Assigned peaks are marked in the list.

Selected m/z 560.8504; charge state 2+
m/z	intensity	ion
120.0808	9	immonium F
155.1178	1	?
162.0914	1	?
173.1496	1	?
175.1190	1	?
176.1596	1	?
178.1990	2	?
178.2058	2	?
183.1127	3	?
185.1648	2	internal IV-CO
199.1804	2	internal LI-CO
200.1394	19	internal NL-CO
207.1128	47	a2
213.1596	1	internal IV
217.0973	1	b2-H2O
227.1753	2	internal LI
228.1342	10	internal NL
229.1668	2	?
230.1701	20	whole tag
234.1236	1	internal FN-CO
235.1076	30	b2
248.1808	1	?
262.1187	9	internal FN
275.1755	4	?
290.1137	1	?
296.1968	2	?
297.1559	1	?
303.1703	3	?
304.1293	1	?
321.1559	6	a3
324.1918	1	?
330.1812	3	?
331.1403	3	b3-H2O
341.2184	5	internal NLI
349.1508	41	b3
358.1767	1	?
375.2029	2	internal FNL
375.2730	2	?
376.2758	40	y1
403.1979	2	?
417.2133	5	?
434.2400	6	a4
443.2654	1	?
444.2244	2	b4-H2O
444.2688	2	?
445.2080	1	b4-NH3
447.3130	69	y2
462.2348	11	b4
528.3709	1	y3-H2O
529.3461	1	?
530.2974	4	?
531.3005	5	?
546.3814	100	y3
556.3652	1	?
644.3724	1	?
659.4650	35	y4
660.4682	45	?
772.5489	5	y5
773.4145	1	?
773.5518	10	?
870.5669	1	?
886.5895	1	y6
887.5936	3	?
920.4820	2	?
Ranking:
1. SFNLIVAK[+229.1629]	99%
Modified residues: a TMT 6/10/11-plex tag on K8 | Error: +0.7 ppm | Share of listed intensity explained: 80% | Bonds covered: 6 of 7 | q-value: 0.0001 | Protein: Carnitine O-palmitoyltransferase 2, mitochondrial (Cpt2, P52825) | Location: 355-362 | Neutral mass: 1119.686 Da

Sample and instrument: Origin (species): Mus musculus. Recorded for this sample: run type: fraction series; material: liver; genotype: Hlcs floxed; time: 24 h fasted; tmt mix: eGFP-injected control and iCre-injected Hlcs liver knockout; fraction: 7. Proteins were digested with trypsin. Spectra were recorded on Orbitrap Fusion Lumos using HCD fragmentation.